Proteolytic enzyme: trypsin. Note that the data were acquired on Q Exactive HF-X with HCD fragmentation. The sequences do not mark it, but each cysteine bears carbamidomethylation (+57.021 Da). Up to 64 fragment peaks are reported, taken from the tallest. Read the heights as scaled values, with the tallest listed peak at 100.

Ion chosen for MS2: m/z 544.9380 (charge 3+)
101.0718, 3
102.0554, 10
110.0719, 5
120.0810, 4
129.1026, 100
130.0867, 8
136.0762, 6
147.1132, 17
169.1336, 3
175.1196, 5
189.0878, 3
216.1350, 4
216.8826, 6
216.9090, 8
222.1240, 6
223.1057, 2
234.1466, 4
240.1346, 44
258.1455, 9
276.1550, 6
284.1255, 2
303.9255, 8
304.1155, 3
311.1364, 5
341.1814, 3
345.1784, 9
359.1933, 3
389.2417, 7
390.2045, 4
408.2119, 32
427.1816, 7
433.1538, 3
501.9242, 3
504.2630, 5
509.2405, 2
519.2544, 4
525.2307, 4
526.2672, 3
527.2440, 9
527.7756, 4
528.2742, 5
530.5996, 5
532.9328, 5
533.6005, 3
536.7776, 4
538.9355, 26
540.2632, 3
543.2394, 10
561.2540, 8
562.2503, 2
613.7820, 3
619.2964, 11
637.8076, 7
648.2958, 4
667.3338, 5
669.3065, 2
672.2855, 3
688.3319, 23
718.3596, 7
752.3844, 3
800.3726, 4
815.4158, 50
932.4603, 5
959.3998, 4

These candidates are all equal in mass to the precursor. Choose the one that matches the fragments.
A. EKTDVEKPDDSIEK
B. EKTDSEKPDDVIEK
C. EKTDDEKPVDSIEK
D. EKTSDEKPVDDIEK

Option D. Matching b and y ions: 8 for A, 13 for B, 8 for C and 15 for D.

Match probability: 0.99
Annotation:
y(1)-H2O: 129.1026
y(7): 815.4158
b(2)-H2O: 240.1346
y(7)²⁺: 408.2119
prec-H2O³⁺: 538.9355
y(12)²⁺: 688.3319
y(1): 147.1132
y(5): 619.2964
b(5)-H2O: 543.2394
a(1): 102.0554
b(2): 258.1455
y(1)-NH3: 130.0867
b(5): 561.2540
y(11)²⁺: 637.8076
y(6): 718.3596
y(3): 389.2417
PVDD internal: 427.1816
y(2): 276.1550
y(9)-NH3²⁺: 528.2742
y(4): 504.2630
y(9)-H2O²⁺: 527.7756
y(9)²⁺: 536.7776
b(7)-H2O: 800.3726
b(11)-H2O²⁺: 613.7820
b(6)-H2O: 672.2855
y(13)²⁺: 752.3844
TSD internal: 304.1155
b(3)-H2O: 341.1814
y(13)³⁺: 501.9242
b(3): 359.1933
TS internal: 189.0878
PVDDIE internal: 669.3065